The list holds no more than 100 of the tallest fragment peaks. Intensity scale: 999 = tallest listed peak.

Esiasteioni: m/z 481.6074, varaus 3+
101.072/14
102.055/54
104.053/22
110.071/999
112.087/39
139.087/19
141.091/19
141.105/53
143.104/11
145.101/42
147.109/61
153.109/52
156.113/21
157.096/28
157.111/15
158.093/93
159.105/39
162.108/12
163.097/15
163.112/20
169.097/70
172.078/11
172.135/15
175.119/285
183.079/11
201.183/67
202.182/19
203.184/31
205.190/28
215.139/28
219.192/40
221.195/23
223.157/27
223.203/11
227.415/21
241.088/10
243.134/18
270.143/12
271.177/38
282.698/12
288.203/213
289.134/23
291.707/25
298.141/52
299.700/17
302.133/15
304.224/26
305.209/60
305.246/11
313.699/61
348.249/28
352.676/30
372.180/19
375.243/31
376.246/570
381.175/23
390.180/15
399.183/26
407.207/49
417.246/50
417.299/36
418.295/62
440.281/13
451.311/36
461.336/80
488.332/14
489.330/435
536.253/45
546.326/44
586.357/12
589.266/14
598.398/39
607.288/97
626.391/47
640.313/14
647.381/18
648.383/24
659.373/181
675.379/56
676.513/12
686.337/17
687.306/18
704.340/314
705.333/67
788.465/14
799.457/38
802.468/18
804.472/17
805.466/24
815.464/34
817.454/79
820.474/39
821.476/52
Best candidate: [+304.2054]-AIHLPAETMR - confident
Formula: C56[13C]7H107N18[15N]O17S; Observed mass: 1441.800 Da; Order taken from the database: T8-M9
What each peak is: 102.055 -> imm(E); 104.053 -> imm(M); 110.071 -> imm(H); 112.087 -> imm(R-NH3); 158.093 -> y1-NH3; 169.097 -> internal PA; 175.119 -> y1; 289.134 -> y2-NH3; 298.141 -> internal PAE; 302.133 -> internal AET; 313.699 -> b3²⁺; 348.249 -> a1; 352.676 -> y6²⁺; 376.246 -> b1; 390.180 -> y3-NH3; 407.207 -> y3; 461.336 -> a2; 489.330 -> b2; 536.253 -> y4; 589.266 -> y5-H2O; 598.398 -> a3; 607.288 -> y5; 626.391 -> b3; 686.337 -> y6-H2O; 687.306 -> y6-NH3; 704.340 -> y6

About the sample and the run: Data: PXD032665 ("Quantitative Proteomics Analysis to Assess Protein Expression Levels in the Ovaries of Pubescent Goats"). The sample was sourced from Capra hircus. Cleavage enzyme: trypsin. Acquisition was done on Q Exactive HF.